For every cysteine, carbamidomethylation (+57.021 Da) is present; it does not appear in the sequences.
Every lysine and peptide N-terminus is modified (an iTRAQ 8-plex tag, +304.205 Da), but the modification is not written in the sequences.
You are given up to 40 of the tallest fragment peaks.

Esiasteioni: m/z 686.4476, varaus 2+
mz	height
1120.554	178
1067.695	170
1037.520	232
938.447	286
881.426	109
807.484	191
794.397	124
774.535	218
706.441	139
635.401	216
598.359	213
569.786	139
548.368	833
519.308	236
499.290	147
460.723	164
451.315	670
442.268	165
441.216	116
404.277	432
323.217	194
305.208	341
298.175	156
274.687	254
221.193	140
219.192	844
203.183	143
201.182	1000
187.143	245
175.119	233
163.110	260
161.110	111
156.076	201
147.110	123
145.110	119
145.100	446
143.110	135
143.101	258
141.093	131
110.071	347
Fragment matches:
451.315 y1
774.535 y4
442.268 b1
499.290 b2
598.359 b3
110.071 immonium H
305.208 intact tag
Rank 1: HGVPLLK
Confidence: 90%
Calculated monoisotopic mass: 1370.8859 Da
Precursor error: -3.8 ppm
Bond coverage: 4 of 6
Observed mass: 1370.881 Da
Order taken from the database: P4-L6

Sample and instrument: The sample is from Penaeus vannamei. Experimental condition: material: hepatopancreas; treatment: white spot syndrome virus infection; time: 12 h post infection. Protease used: trypsin. The instrument used was Q Exactive HF.